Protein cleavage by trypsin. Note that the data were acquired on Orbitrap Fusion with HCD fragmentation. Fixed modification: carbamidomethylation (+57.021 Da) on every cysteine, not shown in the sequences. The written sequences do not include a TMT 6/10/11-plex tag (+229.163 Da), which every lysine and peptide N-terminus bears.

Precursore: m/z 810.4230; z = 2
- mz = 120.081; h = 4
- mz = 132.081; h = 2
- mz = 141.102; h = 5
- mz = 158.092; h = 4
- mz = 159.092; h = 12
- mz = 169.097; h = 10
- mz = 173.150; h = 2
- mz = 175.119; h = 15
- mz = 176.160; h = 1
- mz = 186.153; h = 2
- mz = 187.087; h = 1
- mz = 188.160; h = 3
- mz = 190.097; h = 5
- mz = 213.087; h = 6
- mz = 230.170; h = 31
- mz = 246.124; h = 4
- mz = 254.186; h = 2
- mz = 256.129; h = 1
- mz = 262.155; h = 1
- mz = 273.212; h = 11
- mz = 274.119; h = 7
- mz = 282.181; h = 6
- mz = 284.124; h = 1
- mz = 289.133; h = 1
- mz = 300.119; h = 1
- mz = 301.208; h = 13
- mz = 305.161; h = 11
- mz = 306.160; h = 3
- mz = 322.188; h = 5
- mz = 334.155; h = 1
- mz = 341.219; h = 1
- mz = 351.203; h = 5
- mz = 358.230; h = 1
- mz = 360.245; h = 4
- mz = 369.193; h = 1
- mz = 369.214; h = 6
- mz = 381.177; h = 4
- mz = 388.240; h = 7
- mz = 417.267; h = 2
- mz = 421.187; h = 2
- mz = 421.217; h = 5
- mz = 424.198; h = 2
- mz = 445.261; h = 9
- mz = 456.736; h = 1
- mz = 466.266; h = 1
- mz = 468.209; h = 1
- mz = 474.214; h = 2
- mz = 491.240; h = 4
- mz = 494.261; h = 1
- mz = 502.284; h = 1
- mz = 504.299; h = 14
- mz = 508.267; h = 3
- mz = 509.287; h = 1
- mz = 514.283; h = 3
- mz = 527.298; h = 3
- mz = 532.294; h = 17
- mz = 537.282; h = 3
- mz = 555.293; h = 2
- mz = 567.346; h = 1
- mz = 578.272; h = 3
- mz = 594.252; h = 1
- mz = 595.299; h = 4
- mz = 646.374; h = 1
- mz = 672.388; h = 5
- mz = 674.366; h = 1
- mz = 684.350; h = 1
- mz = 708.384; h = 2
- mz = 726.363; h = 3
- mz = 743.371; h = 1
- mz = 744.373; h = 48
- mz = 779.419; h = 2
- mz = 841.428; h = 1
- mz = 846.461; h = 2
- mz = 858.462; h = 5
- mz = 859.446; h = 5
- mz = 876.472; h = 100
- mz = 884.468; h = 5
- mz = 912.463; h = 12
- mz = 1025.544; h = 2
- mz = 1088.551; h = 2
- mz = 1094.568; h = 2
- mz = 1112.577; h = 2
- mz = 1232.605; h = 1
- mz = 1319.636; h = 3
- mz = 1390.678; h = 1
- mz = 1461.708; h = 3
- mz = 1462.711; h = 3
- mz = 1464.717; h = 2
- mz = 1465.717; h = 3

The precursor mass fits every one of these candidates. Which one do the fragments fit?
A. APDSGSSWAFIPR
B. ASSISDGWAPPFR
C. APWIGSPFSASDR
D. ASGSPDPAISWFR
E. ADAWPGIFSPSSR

ASGSPDPAISWFR, labeled D.

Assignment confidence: 99%
Peak annotations: 120.081 [imm. F] | 141.102 [PA-CO internal] | 158.092 [y1-NH3] | 159.092 [imm. W] | 169.097 [PA internal] | 175.119 [y1] | 213.087 [PD internal] | 230.170 [intact tag] | 246.124 [SW-CO internal] | 273.212 [a1] | 274.119 [SW internal] | 282.181 [PAI internal] | 284.124 [DPA internal] | 300.119 [SPD internal] | 301.208 [b1] | 305.161 [y2-NH3] | 306.160 [WF-CO internal] | 322.188 [y2] | 334.155 [WF internal] | 360.245 [a2] | 369.214 [PAIS internal] | 381.177 [PDPA internal] | 388.240 [b2] | 417.267 [a3] | 421.187 [SWF internal] | 445.261 [b3] | 491.240 [y3-NH3] | 494.261 [PDPAI internal] | 504.299 [a4] | 508.267 [y3] | 514.283 [b4-H2O] | 532.294 [b4] | 555.293 [PAISW internal] | 578.272 [y4-NH3] | 595.299 [y4] | 708.384 [y5] | 726.363 [b6-H2O] | 744.373 [b6] | 779.419 [y6] | 841.428 [b7] | 858.462 [y7-H2O] | 859.446 [y7-NH3] | 876.472 [y7] | 884.468 [a8] | 912.463 [b8] | 1025.544 [b9] | 1088.551 [y9] | 1094.568 [b10-H2O] | 1112.577 [b10] | 1232.605 [y11] | 1319.636 [y12]